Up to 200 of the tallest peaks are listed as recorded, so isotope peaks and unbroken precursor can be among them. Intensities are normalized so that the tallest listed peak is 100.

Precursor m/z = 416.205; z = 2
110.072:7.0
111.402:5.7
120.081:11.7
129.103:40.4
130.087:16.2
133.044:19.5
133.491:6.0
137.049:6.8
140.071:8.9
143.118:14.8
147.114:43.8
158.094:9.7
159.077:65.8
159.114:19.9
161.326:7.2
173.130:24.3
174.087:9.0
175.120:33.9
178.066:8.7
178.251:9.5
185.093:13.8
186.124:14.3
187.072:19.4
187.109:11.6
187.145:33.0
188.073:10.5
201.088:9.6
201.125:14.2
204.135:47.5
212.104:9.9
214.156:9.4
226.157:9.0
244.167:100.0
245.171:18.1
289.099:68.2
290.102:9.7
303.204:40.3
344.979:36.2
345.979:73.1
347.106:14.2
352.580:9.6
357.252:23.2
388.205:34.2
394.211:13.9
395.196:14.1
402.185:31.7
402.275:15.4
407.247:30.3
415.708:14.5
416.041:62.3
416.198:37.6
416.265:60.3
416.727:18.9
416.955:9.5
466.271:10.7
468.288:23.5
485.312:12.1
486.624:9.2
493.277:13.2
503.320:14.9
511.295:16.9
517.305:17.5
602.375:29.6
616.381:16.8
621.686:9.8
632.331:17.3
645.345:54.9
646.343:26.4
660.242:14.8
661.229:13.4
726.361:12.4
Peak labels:
y1 +K	147.114
y2 +P	244.167
y3 +L	357.252
y4 +Q	485.312
y5 +C[Carbamidomethyl]	645.345
b2 +DA	187.072
b3 +C[Carbamidomethyl]	347.106
y1-H2O	129.103
y1-NH3	130.087
y2-H2O	226.157
y4-NH3	468.288
a2	159.077
internal C[Carbamidomethyl]QL	402.185
Imm-C(cam)	133.044
y2 M+1	245.171
y5 M+1	646.343
Leading candidate: DAC[Carbamidomethyl]QLPK
P(correct): 99%
Molecular formula: C34H58N10O12S | Calculated monoisotopic mass: 830.3956 Da | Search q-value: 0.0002 | Protein match: Papilin (mig-6, O76840) | Measured neutral mass: 830.395 Da | Residues whose order the peaks leave open: D1-A2

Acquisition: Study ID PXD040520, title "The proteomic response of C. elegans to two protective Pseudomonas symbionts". Species of origin: Caenorhabditis elegans. Sample details: material: whole body; genotype: wild type; treatment: Pseudomonas lurida MYb11; time: 12 h post L4 (young adult); medium: peptone-free medium plates. Digestion: trypsin. The fragmentation method was HCD, and the measurements were made on Orbitrap Fusion Lumos.